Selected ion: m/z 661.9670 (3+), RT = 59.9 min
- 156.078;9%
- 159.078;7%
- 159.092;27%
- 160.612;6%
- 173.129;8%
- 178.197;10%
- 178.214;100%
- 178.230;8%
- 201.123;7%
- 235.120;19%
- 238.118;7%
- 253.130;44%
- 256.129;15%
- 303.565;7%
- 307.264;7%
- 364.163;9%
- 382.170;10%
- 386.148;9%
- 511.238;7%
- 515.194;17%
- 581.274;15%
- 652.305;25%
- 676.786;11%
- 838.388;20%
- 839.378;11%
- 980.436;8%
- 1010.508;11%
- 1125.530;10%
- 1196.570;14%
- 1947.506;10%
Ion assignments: 253.13: y2; 159.09: imm. W; 652.31: y6; 838.39: y7; 235.12: y2-H2O; 515.19: int(PC(cam)QE); 581.27: y5; 256.13: b3-H2O; 676.79: y11(2+); 382.17: y3; 364.16: y3-H2O; 386.15: int(PC(cam)Q); 156.08: y1
Top hit: ATTVTGTPC(cam)QEWAAQEPH (very likely, 90%)
Modifications: carbamidomethylation on C9; Chemical formula: C84H126N24O30S; Calculated mass: 1982.8792 Da; Error: -0.0 ppm; Explained intensity: 49%; Backbone bonds with an ion: 7 of 17; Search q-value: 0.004; Protein: Plasminogen (PLG, P12545); Position in protein: 494-511

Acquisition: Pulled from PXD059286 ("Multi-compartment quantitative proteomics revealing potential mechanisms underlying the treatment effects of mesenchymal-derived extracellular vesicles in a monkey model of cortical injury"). The sample was obtained from Macaca mulatta. High Select depletion of abundant plasma proteins, detergent-cocktail extraction, precipitation and on-pellet trypsin digestion (SEPOD); nano-LC on 65 cm CSH C18 column, 180 min gradient, Orbitrap Fusion Lumos DDA, 240k MS1, HCD MS2 in Orbitrap. The digesting enzyme was trypsin. MS2 spectra: HCD, acquired on Orbitrap Fusion Lumos.